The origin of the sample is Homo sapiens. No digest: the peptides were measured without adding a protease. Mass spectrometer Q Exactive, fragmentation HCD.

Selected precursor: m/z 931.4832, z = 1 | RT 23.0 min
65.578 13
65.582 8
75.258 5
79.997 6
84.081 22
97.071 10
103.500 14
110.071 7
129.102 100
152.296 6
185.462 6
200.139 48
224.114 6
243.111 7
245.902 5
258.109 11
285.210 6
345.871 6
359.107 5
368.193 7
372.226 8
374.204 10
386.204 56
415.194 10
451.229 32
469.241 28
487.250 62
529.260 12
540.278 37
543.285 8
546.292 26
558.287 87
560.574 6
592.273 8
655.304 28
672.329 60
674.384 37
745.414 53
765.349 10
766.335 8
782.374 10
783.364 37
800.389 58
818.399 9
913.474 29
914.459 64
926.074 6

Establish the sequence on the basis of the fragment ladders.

For the precursor at m/z 931.4832 in charge state 1+, the neutral mass is 930.476 Da.

y series, reading in from the C-terminus, initial value water plus a proton (19.018):
y? 374.204: +355.186 = unidentified residues
y? 546.292: +172.088 = perhaps A + T (order unknown)
y? 674.384: +128.092 = K
y? 745.414: +71.030 = A
From the end of the y ladder to the whole peptide (MH+): 186.07 = perhaps W, or A + D, or E + G (order unknown)

In the b series, reading runs from the N-terminus and begins at a proton (1.007):
b? 258.109: +257.102 = perhaps A + W, or E + Q (order unknown)
b? 386.204: +128.095 = K
b? 487.250: +101.046 = T
b? 558.287: +71.037 = A
b? 672.329: +114.042 = N
b? 800.389: +128.060 = Q
Last b -> MH+ - H2O (whole peptide): 113.08 = L/I

The steps fix (186.07 Da)AKTANQL, where a mass stands for residues that they leave open. Leu and Ile weigh the same, so both are written L.

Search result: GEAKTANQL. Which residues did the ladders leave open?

GE accounts for the 186.07 gap (calc. 186.064).
Its calculated mass is 930.477 Da, and the precursor gives 930.476.

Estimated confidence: 99%
Identified fragments: immonium K-NH3 = 84.081 | AK internal = 200.139 | NQ internal = 243.111 | b3 = 258.109 | b4-H2O = 368.193 | AKTA internal = 372.226 | y3 = 374.204 | b4 = 386.204 | TANQ internal = 415.194 | b5-H2O = 469.241 | b5 = 487.250 | y5-NH3 = 529.260 | b6-H2O = 540.278 | y5 = 546.292 | b6 = 558.287 | b7-NH3 = 655.304 | b7 = 672.329 | y6 = 674.384 | y7 = 745.414 | b8-H2O = 782.374 | b8-NH3 = 783.364 | b8 = 800.389 | precursor-H2O = 913.474 | precursor-NH3 = 914.459